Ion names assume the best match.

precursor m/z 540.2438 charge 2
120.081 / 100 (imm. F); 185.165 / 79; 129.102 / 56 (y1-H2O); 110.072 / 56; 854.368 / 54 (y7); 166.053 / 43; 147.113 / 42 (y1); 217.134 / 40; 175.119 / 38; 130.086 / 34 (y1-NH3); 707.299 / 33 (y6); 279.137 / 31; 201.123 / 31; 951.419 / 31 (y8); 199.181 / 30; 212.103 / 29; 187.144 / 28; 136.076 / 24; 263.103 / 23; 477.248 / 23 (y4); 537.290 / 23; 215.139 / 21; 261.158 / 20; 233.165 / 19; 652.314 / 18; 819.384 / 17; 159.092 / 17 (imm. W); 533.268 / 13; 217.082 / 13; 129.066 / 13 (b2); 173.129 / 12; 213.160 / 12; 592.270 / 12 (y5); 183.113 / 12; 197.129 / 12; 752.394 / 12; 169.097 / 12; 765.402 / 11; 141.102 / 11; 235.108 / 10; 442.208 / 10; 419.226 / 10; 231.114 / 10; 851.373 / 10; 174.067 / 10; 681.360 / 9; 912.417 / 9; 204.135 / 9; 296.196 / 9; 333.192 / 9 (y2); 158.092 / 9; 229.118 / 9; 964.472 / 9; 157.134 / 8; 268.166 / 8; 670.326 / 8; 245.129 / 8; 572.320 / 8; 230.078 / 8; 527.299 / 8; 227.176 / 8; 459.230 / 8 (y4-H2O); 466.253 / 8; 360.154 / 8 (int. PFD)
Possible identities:
1) GAPFDDSGWK 0.99
Calculated mass: 1078.4720 Da; Matched intensity: 33%; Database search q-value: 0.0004

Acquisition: The study's record names Spodoptera frugiperda and Trichoplusia ni. Sample details: strain: Sf21; material: cells; extract: tryptic peptides, high pH reversed-phase prefractionated; method: MaxQuant Andromeda peak list, HCD FTMS. Cleavage enzyme: trypsin. Processing: isotope clusters collapsed and converted to charge 1; other peaks left as measured.